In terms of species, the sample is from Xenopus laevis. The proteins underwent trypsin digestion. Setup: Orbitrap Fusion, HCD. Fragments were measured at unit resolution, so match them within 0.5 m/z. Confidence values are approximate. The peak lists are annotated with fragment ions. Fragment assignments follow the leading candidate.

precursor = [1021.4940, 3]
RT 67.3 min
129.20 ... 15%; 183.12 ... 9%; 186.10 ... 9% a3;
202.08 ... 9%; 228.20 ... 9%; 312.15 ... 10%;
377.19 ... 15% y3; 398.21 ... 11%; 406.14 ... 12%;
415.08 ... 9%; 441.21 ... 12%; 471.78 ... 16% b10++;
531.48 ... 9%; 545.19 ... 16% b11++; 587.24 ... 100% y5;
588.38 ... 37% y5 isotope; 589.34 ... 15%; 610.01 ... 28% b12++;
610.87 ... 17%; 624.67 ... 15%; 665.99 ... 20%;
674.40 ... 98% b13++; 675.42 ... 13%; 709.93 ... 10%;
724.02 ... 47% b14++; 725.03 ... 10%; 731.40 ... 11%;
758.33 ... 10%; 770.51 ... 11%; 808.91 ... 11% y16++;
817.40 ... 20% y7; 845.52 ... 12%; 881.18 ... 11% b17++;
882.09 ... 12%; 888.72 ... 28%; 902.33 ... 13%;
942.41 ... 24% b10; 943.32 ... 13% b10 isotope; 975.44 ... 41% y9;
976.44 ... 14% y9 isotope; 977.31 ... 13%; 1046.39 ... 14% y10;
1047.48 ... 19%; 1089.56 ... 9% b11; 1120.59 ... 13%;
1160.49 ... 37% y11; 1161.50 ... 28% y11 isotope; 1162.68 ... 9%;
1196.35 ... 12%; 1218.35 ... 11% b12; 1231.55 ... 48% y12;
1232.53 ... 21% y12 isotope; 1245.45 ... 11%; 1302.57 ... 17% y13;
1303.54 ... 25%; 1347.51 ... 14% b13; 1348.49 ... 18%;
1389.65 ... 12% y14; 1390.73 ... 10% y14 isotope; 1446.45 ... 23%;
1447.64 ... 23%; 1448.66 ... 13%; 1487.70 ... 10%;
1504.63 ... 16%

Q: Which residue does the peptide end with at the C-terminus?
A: Lysine, written K.

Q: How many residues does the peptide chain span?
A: Peptide length = 30 residues.

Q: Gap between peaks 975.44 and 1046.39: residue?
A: Subtraction gives 70.95, which matches the residue mass of alanine (A) (71.04).

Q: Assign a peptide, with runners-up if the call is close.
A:
  VGGNRQSAGDFEEVLNSAANASATEPLTEK (almost certain)

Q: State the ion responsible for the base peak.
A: The peak at m/z 587.24 is y5: the last 5 residues (PLTEK), charge 1+.

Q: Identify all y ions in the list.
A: y3, y5, y7, y9, y10, y11, y12, y13, y14 and y16.

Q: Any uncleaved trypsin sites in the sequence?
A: 1 in total, after R5.

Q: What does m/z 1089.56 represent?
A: Peak m/z 1089.56 -> b11: the first 11 residues (VGGNRQSAGDF), charge 1+.